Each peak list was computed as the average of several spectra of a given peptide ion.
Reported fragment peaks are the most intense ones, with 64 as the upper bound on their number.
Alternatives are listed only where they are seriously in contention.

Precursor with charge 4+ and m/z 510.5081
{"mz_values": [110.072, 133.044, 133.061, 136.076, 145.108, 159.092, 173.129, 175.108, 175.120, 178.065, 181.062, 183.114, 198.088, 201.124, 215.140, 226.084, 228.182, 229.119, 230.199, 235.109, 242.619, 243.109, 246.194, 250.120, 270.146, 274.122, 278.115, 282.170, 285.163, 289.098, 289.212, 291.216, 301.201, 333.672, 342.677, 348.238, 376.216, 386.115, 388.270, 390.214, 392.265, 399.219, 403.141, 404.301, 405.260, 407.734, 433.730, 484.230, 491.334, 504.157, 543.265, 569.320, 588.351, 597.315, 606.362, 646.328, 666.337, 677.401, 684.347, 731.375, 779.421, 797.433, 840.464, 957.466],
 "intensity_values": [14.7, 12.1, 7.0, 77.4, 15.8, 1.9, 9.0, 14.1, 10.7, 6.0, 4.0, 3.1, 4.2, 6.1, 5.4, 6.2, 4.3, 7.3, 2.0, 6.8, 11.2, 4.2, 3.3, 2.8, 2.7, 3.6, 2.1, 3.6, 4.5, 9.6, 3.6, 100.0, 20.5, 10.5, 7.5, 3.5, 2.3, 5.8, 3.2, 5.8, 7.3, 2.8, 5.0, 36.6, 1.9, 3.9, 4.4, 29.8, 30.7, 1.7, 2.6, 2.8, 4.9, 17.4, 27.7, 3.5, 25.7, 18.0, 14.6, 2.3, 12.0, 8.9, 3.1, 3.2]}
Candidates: {"[+144.1021]-HSDISLC[+57.0215]QNYADSLK[+144.1021]": "99%"}
Modifications: an iTRAQ 4-plex tag on the N-terminus, carbamidomethylation on C7 and an iTRAQ 4-plex tag on K15
Chemical formula: C81[13C]6H139N23[15N]2O29S
Monoisotopic mass: 2038.0033 Da
Fragment assignments:
110.072	immonium H
133.044	immonium C(cam)
136.076	immonium Y
145.108	intact tag
173.129	int IS-CO
183.114	int IS-H2O
201.124	int IS
229.119	int DI
235.109	int YA
242.619	b3++
243.109	int QN
250.120	int NY-CO
274.122	int LC[+57.0215]
278.115	int NY
282.170	b1
289.098	int C[+57.0215]Q
291.216	y1
333.672	b5-H2O++
342.677	b5++
390.214	b6-H2O++
399.219	b6++
403.141	int C[+57.0215]QN
404.301	y2
484.230	b3
491.334	y3
543.265	b8++
569.320	a4
588.351	y4-H2O
597.315	b4
606.362	y4
666.337	b5-H2O
677.401	y5
684.347	b5
779.421	b6-H2O
797.433	b6
840.464	y6
957.466	b7

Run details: The sample was sourced from Plasmodium falciparum. The fragments were produced by HCD.